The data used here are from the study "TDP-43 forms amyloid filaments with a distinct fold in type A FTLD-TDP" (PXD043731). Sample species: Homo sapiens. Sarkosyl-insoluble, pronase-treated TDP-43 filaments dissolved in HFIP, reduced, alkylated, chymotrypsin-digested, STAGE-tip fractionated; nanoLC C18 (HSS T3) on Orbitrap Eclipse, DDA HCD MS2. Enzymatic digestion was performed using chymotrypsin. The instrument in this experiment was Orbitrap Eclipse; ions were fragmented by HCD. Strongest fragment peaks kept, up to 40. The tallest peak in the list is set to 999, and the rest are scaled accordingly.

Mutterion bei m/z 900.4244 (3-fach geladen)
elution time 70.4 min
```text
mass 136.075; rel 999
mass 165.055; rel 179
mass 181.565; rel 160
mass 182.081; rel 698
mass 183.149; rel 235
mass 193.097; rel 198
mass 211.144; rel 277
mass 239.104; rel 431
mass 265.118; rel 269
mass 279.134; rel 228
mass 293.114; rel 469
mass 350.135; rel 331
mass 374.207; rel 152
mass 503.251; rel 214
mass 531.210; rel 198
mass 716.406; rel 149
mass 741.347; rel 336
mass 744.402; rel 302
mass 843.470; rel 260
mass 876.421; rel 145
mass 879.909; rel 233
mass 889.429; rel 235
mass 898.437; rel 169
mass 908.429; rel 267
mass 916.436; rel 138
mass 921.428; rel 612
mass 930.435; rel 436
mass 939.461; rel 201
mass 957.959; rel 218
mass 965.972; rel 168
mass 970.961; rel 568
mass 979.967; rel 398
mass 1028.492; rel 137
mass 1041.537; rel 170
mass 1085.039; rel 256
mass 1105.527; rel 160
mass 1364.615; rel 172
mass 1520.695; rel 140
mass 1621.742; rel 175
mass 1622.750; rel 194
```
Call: ASGRTTGIVM[Oxidation]DSGDGVTHTVPIYEGY
Probability: 0.99
Modified residues: oxidation on M10
Molecular formula: C115H179N31O42S
Theoretical neutral mass: 2698.2545 Da
Error: -1.1 ppm
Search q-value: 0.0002
Order not shown by the fragments: A1-I8, M10-D11, S12-D14, G15-V16, Y23-E24
Peak labels:
182.08 y1
239.10 y2
531.21 y4
741.35 y6
744.40 b8
843.47 b9
1105.53 b11
1364.62 b14
1520.70 b16
1621.74 b17
879.91 b18++
930.44 b19++
979.97 b20++
1028.49 b21++
1085.04 b22++
350.14 y3-H2O
1041.54 b11-CH4SO
921.43 b19-H2O++
970.96 b20-H2O++
716.41 a8
183.15 int. PI-CO
211.14 int. PI
265.12 int. YE-CO
293.11 int. YE
374.21 int. PIY
503.25 int. PIYE
136.08 Imm-Y
1622.75 b17 isotope